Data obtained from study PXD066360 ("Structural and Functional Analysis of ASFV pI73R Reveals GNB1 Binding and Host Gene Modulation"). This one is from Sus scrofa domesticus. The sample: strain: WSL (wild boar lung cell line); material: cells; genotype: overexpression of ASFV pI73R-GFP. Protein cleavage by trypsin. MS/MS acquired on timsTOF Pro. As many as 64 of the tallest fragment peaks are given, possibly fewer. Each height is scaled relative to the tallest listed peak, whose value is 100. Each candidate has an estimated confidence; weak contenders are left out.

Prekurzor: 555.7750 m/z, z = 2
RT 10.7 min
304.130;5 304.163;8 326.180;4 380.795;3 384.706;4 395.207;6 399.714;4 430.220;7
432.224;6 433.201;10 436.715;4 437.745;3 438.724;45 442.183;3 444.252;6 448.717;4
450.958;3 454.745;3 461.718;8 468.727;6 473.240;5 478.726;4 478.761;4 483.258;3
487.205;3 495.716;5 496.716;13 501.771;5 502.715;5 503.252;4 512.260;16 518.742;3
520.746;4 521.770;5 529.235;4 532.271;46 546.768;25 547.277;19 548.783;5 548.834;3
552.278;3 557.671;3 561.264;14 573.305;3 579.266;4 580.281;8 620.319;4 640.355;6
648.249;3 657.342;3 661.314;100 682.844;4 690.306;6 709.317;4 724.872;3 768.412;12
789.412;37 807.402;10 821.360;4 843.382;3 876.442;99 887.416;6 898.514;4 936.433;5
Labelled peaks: 304.163 -> y2 +ER | 433.201 -> y3 +E | 532.271 -> y4 +V | 661.314 -> y5 +E | 789.412 -> y6 +K | 395.207 -> y6++ | 876.442 -> y7 +S | 438.724 -> y7++ | 512.260 -> y8++ +F | 579.266 -> b5 | 807.402 -> b7 +VE | 936.433 -> b8 +E | 468.727 -> b8++ | 503.252 -> y8-H2O++ | 304.130 -> b3-H2O | 432.224 -> b4-H2O | 561.264 -> b5-H2O | 546.768 -> p-H2O++ | 487.205 -> int EVEE
Proposed sequence: SFSKEVEER, 0.99
Calculated mass: 1109.5353 Da
Precursor error: +0.1 ppm
Explained intensity: 67%
Backbone bonds with an ion: 8 of 8
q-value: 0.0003
Precursor neutral mass: 1109.535 Da